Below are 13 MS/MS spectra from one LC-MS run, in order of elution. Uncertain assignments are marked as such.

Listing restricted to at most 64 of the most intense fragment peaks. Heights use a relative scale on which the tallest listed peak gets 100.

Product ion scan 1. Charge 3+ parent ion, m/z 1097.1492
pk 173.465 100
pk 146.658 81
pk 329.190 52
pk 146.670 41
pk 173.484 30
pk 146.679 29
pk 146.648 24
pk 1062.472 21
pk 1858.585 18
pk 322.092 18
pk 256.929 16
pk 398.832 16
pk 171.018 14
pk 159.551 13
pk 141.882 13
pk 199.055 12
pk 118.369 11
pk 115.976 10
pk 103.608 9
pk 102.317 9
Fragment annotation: nothing assigned
Top hit: not identified

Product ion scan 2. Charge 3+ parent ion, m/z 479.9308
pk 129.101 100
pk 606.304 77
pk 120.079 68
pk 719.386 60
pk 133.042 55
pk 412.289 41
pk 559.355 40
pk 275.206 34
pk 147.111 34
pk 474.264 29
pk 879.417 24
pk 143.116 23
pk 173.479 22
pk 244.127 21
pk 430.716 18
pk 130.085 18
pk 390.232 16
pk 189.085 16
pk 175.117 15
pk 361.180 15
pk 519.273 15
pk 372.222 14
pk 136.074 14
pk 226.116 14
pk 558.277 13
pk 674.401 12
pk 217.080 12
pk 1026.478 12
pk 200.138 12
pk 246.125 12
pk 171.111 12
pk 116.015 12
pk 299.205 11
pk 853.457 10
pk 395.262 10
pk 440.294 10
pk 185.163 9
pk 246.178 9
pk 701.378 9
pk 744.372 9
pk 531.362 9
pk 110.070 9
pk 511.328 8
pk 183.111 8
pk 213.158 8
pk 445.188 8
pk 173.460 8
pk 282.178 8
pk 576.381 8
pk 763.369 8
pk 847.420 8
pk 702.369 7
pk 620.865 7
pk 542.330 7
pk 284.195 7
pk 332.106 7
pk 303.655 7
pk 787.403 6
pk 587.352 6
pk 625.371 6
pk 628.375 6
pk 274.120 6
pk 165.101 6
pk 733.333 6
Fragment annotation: 147.111 is y1 | 275.206 is y2 | 559.355 is y5 | 853.457 is y7 | 879.417 is b7 | 129.101 is y1-H2O | 130.085 is y1-NH3 | 542.330 is y5-NH3 | 719.386 is precursor^2 | 136.074 is imm Y
Top hit: MLSPRMYNAVKK
Posterior probability: 0.60
Other candidates: -

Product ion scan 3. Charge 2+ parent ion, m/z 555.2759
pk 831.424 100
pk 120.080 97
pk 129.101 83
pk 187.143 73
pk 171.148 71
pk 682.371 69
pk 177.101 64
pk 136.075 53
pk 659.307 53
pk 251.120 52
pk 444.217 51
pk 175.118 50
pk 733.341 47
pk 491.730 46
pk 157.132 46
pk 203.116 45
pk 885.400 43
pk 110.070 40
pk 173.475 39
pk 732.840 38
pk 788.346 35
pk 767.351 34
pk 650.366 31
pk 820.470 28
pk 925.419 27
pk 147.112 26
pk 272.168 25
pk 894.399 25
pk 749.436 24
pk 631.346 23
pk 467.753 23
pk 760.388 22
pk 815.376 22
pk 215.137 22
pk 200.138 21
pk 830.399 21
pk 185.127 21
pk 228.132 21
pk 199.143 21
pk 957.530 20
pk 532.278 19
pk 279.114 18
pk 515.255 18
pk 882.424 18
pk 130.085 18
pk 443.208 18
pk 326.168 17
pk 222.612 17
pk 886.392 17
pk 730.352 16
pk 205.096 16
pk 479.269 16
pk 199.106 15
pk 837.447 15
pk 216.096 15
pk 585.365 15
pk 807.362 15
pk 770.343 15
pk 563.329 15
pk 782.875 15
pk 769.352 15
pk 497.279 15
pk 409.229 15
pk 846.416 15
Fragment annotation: 175.118 is y1 | 532.278 is y4 | 631.346 is y5 | 760.388 is y6 | 831.424 is y7 | 279.114 is b2 | 807.362 is b7 | 515.255 is y4-NH3 | 251.120 is a2 | 120.080 is imm F
Top hit: FMAEVQTQR
Posterior probability: 0.95
Other candidates: -
Precursor mass error: +3.3 ppm

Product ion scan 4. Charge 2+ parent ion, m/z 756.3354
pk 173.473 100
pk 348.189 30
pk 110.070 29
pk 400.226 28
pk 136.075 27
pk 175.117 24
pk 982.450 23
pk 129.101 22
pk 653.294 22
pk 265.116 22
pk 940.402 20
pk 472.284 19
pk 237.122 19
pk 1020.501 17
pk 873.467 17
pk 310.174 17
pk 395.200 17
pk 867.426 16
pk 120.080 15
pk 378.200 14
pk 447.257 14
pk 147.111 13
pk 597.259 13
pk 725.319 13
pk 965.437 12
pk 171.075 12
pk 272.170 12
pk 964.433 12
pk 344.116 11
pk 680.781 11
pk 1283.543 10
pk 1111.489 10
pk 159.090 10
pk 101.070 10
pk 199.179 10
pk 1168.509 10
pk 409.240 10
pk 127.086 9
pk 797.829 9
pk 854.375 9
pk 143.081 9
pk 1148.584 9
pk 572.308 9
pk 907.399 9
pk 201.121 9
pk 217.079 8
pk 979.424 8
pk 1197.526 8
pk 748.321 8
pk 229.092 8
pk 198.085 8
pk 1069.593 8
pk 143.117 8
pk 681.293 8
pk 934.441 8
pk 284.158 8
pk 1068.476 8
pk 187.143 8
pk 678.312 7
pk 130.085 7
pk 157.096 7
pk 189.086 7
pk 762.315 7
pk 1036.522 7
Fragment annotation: 175.117 is y1 | 653.294 is y6 | 867.426 is y8 | 982.450 is y9 | 1283.543 is y11 | 229.092 is b2 | 344.116 is b3 | 964.433 is y9-H2O | 136.075 is imm Y | 159.090 is imm W | 965.437 is y9-H2O M+1
Top hit: NNDWDTLGSGYNR
Posterior probability: 0.70
Other candidates: -

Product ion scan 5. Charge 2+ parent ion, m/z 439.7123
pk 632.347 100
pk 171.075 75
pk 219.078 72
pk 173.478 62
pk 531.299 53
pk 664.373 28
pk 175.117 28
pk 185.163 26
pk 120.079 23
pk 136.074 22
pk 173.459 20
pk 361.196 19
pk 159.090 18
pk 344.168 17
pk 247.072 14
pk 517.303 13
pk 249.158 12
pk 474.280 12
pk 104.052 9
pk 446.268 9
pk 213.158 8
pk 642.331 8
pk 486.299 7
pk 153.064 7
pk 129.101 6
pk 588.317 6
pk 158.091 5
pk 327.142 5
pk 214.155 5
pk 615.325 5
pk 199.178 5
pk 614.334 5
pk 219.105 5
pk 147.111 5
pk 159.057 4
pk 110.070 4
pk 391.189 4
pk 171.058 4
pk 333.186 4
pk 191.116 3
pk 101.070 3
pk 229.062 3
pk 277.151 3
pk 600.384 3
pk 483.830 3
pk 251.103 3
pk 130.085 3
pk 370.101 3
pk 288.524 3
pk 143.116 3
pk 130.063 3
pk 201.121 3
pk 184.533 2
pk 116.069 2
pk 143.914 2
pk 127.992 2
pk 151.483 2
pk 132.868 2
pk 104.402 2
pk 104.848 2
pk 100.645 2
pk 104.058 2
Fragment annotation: 175.117 is y1 | 361.196 is y2 | 474.280 is y3 | 531.299 is y4 | 632.347 is y5 | 247.072 is b2 | 158.091 is y1-NH3 | 344.168 is y2-NH3 | 614.334 is y5-H2O | 615.325 is y5-NH3 | 229.062 is b2-H2O | 219.078 is a2 | 104.052 is imm M | 159.090 is imm W
Top hit: DMTGIWR
Posterior probability: 0.90
Other candidates: -
Precursor mass error: -1.8 ppm
Probable co-eluting peptide: VLFALTGR, charge 2, m/z 438.77; its peaks: 213.158 is b2 | 333.186 is y3 | 446.268 is y4 | 517.303 is y5 | 664.373 is y6

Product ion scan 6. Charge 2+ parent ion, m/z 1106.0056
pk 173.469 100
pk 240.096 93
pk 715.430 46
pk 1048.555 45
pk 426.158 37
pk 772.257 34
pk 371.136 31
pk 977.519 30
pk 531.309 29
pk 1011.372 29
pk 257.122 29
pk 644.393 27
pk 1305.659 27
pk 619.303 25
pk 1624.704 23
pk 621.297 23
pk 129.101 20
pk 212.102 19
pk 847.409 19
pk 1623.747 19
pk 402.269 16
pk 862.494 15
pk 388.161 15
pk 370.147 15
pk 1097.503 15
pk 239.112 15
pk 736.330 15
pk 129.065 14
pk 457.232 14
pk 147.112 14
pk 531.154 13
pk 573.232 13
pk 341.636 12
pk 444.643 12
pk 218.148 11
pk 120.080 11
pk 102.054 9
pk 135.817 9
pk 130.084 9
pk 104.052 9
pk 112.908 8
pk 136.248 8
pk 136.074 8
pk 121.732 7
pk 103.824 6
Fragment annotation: 147.112 is y1 | 619.303 is y6 | 847.409 is y8 | 1623.747 is y14 | 257.122 is b2 | 388.161 is b3 | 129.101 is y1-H2O | 130.084 is y1-NH3 | 239.112 is b2-H2O | 240.096 is b2-NH3 | 370.147 is b3-H2O | 371.136 is b3-NH3 | 1097.503 is precursor-NH3^2 | 102.054 is imm E | 104.052 is imm M | 136.074 is imm Y
Top hit: QQMLSPNEC(+57.02)YILDNGVDSK
Posterior probability: 0.90
Other candidates: -
Precursor mass error: -0.8 ppm

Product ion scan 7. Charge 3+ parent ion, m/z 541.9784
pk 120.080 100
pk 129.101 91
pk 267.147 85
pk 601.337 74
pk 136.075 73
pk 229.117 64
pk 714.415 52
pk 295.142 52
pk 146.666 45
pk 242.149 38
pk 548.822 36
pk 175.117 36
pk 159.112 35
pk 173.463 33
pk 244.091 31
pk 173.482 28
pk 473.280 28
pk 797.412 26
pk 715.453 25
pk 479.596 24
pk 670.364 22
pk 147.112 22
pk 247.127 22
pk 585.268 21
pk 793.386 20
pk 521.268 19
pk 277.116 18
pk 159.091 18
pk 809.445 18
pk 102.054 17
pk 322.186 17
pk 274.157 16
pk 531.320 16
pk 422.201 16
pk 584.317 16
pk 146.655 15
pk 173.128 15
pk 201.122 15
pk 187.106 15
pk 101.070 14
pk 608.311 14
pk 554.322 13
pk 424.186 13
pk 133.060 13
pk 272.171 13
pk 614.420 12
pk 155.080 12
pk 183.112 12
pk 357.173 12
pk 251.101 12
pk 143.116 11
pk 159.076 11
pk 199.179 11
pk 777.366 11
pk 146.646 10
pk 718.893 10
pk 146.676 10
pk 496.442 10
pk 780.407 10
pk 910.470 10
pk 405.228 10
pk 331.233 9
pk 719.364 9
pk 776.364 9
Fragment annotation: 175.117 is y1 | 473.280 is y4 | 601.337 is y5 | 714.415 is y6 | 244.091 is b2 | 357.173 is b3 | 797.412 is b7 | 101.070 is imm Q
Top hit: DQLKPSQILQNLAR
Posterior probability: 0.95
Other candidates: -
Precursor mass error: +1.8 ppm

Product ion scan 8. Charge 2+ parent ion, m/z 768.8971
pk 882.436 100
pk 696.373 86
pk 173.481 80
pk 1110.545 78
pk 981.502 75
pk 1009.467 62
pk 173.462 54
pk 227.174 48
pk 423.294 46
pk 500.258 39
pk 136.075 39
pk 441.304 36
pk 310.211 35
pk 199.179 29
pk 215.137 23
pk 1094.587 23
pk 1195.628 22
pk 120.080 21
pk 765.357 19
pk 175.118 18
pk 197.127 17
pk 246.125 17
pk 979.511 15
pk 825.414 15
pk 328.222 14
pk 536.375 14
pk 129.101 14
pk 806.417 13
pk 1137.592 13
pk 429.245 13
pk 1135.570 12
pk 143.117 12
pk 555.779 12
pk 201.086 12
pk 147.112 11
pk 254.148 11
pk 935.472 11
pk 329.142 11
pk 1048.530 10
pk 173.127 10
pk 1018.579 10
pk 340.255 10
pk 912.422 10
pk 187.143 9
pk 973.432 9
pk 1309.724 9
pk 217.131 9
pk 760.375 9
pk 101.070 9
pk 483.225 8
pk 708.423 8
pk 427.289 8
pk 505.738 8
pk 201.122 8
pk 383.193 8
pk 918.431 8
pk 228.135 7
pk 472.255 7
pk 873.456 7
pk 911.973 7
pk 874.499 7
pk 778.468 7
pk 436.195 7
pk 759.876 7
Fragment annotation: 175.118 is y1 | 197.127 is b2 | 310.211 is b3 | 423.294 is b4 | 708.423 is b7 | 760.375 is precursor-NH3^2 | 120.080 is imm F | 136.075 is imm Y
Top hit: VPLLPTSFYC(+57.02)SPR
Posterior probability: 0.45
Other candidates: -
Probable co-eluting peptide: LLITIVGEPVPGGNR, charge 2, m/z 767.95; its peaks: 227.174 is b2 | 340.255 is b3 | 441.304 is b4 | 500.258 is y5 | 696.373 is y7 | 825.414 is y8 | 882.436 is y9 | 981.502 is y10 | 1094.587 is y11 | 1195.628 is y12

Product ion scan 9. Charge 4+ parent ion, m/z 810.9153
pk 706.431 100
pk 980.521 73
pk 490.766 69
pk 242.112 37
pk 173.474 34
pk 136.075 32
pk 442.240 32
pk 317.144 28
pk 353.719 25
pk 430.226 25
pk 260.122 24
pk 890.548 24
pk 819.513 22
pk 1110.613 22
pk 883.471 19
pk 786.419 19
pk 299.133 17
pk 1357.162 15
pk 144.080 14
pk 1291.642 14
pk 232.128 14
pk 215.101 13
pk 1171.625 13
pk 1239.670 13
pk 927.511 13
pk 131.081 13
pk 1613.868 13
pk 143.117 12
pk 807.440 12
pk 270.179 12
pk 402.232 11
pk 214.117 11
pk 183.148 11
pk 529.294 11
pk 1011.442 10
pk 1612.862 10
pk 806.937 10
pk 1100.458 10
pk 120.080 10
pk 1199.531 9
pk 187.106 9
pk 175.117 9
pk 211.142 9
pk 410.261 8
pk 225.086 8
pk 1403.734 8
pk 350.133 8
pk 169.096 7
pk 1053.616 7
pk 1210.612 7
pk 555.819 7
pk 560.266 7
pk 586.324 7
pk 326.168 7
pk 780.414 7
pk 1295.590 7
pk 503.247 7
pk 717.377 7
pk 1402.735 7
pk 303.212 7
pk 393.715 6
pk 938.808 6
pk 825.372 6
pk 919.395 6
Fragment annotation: nothing assigned
Top hit: unassigned

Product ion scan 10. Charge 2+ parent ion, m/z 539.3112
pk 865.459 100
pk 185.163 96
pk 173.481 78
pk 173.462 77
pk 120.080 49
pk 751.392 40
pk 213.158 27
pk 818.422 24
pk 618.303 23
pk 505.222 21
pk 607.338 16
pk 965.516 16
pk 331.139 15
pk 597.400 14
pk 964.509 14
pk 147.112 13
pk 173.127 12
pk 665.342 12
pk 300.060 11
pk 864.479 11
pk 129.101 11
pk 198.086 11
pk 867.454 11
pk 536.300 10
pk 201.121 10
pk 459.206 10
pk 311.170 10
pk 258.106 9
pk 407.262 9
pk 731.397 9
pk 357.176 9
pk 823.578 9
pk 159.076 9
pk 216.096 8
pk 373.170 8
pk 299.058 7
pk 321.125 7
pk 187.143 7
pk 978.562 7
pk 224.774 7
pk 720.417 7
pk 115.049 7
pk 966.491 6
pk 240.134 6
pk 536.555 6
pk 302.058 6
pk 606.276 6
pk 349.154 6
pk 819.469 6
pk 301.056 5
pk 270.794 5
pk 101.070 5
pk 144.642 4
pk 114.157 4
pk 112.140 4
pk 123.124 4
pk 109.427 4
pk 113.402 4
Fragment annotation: 147.112 is y1 | 407.262 is y3 | 536.300 is y4 | 665.342 is y5 | 865.459 is y7 | 213.158 is b2 | 818.422 is b7 | 129.101 is y1-H2O | 185.163 is a2 | 459.206 is int. SLEE | 120.080 is imm F
Top hit: LVSLEEFLK
Posterior probability: 0.80
Other candidates: -

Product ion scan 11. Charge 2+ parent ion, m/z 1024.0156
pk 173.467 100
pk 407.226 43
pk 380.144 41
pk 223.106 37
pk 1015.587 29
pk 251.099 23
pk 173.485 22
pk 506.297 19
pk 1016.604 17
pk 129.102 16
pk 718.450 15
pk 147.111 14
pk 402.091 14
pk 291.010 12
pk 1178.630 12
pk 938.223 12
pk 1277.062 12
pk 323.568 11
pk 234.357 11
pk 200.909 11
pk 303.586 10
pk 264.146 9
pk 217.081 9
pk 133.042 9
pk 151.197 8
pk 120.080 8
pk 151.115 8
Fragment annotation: 147.111 is y1 | 407.226 is y3 | 506.297 is y4 | 718.450 is y6 | 251.099 is b2 | 380.144 is b3 | 129.102 is y1-H2O | 223.106 is a2 | 133.042 is imm C(cam)
Top hit: SYELC(+57.02)DTYPTVLVVPYK
Posterior probability: 0.80
Other candidates: -

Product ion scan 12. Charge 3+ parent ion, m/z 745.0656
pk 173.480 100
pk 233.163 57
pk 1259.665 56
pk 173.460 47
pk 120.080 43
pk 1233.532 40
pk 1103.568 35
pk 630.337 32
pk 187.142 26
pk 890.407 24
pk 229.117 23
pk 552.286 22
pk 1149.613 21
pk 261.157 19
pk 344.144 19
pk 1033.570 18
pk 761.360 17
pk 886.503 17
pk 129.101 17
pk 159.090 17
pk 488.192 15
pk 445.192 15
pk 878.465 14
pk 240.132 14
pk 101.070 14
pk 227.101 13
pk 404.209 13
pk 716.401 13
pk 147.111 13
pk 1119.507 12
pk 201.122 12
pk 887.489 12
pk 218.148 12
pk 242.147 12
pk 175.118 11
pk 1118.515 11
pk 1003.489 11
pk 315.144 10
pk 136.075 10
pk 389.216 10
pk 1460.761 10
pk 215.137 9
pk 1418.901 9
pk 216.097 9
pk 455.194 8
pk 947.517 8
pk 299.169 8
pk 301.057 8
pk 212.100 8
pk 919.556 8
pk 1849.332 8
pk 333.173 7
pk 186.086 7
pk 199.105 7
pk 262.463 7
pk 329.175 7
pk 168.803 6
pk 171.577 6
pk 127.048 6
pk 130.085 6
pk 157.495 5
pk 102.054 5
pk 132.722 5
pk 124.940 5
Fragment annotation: 147.111 is y1 | 218.148 is y2 | 716.401 is y6 | 886.503 is y8 | 1033.570 is y9 | 1259.665 is y11 | 630.337 is y11^2 | 261.157 is b2 | 389.216 is b3 | 129.101 is y1-H2O | 130.085 is y1-NH3 | 201.122 is y2-NH3 | 233.163 is a2 | 101.070 is imm Q | 102.054 is imm E | 120.080 is imm F | 159.090 is imm W
Top hit: FIQAWQSLPEFGITHFLAK
Posterior probability: 0.90
Other candidates: -
Precursor mass error: +0.8 ppm

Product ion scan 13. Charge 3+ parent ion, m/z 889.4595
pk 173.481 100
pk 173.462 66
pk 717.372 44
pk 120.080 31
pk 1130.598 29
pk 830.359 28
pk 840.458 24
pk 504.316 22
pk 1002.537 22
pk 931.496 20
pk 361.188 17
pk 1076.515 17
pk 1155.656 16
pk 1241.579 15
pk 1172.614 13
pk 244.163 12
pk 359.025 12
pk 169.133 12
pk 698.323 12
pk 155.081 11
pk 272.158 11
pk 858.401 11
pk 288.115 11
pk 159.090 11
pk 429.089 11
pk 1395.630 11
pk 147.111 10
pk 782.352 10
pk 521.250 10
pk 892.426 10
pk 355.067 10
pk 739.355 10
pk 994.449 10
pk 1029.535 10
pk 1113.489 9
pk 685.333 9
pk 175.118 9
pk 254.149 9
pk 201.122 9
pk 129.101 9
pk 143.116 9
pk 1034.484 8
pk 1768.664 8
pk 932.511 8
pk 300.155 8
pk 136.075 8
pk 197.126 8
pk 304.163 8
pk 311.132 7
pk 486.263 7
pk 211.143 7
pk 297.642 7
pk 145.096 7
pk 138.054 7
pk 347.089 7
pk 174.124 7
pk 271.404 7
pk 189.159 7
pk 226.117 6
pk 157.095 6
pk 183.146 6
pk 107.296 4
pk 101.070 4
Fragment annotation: 147.111 is y1 | 521.250 is y5 | 717.372 is y7 | 931.496 is y9 | 1002.537 is y10 | 288.115 is b3 | 1395.630 is b12 | 698.323 is b12^2 | 129.101 is y1-H2O | 155.081 is b2-H2O | 145.096 is a2 | 254.149 is int. VAT-H2O | 272.158 is int. VAT | 101.070 is imm Q | 159.090 is imm W
Top hit: TADLAQWLEHTEVAVATLPVSATDK
Posterior probability: 0.90
Other candidates: -
Precursor mass error: -1.2 ppm

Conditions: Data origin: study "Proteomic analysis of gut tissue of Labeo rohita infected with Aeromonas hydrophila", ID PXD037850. The sample material stems from Labeo rohita. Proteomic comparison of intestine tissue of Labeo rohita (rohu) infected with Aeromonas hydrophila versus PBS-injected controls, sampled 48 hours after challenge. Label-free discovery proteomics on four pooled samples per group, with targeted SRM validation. Enzymatic digestion was performed using trypsin. Mass spectrometer: Orbitrap Fusion. Fragmentation method: HCD.